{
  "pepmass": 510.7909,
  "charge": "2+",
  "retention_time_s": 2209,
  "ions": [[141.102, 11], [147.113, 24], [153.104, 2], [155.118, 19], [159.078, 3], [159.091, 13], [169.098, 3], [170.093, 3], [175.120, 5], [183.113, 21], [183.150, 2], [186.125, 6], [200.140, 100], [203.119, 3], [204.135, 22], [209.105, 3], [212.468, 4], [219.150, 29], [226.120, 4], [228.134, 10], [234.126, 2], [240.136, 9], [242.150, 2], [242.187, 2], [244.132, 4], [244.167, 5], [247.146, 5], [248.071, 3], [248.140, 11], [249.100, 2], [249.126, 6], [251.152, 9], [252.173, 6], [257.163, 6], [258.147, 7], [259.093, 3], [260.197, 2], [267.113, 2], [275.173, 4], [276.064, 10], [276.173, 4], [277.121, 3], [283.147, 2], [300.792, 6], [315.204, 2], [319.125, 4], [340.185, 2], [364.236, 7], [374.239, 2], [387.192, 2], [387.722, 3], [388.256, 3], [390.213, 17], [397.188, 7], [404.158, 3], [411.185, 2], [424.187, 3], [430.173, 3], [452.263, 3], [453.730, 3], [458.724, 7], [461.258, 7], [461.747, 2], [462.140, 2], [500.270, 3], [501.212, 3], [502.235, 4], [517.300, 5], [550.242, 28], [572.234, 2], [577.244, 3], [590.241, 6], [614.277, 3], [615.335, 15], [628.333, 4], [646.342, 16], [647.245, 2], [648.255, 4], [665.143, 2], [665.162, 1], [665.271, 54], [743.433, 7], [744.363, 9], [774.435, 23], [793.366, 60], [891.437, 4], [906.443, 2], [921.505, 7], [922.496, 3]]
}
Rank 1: VFKEEIQK
Reliability: 0.99
PTMs: none; Formula: C47H77N11O14; Precursor error: +2.1 ppm; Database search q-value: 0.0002
Interpreted peaks: 147.113 y1 | 219.150 a2 | 244.132 b4-NH3²⁺ | 247.146 b2 | 257.163 y2-H2O | 258.147 y2-NH3 | 275.173 y2 | 387.722 y6²⁺ | 388.256 y3 | 461.258 y7²⁺ | 500.270 y4-NH3 | 517.300 y4 | 628.333 y5-H2O | 646.342 y5 | 774.435 y6 | 921.505 y7

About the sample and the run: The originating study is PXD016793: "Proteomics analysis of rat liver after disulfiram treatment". Organism of origin: Rattus norvegicus. Proteolysis: trypsin. Measured on Q Exactive (HCD).